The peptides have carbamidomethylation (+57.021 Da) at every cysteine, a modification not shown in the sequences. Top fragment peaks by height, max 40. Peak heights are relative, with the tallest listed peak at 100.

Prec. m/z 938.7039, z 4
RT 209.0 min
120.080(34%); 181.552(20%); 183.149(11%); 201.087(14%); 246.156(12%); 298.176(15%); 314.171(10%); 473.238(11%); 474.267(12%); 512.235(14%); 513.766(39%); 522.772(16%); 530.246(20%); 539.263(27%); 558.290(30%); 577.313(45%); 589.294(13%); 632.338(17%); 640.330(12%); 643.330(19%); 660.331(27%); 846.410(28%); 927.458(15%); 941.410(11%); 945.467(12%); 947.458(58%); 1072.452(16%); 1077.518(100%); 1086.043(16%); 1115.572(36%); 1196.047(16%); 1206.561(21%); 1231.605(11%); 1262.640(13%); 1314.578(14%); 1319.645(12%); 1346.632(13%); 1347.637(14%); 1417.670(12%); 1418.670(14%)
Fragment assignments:
y4	577.313
y9	1077.518
y9++	539.263
y10 +E	1206.561
y11 +L	1319.645
y11++	660.331
y21++	1196.047
b5	632.338
b8 +PDT	945.467
b8++	473.238
b9++ +V	522.772
b10 +A	1115.572
b10++	558.290
b11 +F	1262.640
b8-H2O	927.458
b9-H2O++	513.766
int. PIS	298.176
imm(F)	120.080
Assignment: [Propionyl]-KIGYNPDTVAFVPISGWNGDNMLEPSANMPWFK
Confidence: 0.25
Lower-ranked matches: K[Propionyl]IGYNPDTVAFVPISGWNGDNMLEPSANMPWFK (0.10)
Localization is not certain.

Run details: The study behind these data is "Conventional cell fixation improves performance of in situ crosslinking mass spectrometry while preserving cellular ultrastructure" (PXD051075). The study covers Escherichia coli and Homo sapiens. Experimental condition: strain: A549; material: cells; treatment: no fixation; dose: 1 mM labeling reagent; time: 30 min labeling; medium: Ham's F-12K with 10% FBS. The proteins underwent trypsin digestion. Which instrument and fragmentation? Orbitrap Eclipse and HCD.